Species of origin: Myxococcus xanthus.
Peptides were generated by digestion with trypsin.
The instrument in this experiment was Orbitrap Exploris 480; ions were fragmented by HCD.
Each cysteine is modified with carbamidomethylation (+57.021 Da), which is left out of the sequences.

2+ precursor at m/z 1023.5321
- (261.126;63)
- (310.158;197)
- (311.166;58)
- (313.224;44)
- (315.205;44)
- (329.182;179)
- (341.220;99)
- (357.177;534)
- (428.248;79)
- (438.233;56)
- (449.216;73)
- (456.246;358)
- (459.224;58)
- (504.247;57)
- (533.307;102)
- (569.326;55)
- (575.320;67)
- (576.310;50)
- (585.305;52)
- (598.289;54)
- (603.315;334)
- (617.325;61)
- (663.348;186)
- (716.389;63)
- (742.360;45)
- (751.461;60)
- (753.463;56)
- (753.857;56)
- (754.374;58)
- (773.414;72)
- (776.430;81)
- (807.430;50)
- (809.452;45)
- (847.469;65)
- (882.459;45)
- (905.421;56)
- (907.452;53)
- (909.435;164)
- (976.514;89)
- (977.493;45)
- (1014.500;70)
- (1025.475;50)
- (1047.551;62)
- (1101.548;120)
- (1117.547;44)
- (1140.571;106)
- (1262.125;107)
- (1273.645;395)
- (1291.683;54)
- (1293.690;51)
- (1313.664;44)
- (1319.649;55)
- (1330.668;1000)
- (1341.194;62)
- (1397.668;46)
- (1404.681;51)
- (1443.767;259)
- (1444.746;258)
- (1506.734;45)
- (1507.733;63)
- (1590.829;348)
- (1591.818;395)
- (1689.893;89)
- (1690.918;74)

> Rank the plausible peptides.
1. DAGLVFIGPEAEAITLMGNK [99%]

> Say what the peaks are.
329.18 -> a4; 341.22 -> internal AGLV; 357.18 -> b4; 428.25 -> a5; 438.23 -> b5-H2O; 449.22 -> y4; 456.25 -> b5; 575.32 -> a6; 585.31 -> b6-H2O; 603.32 -> b6; 663.35 -> y6; 716.39 -> b7; 773.41 -> b8; 776.43 -> y7; 847.47 -> y8; 976.51 -> y9; 1047.55 -> y10; 1273.65 -> y12; 1330.67 -> y13; 1443.77 -> y14; 1590.83 -> y15; 1689.89 -> y16

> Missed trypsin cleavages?
No missed sites.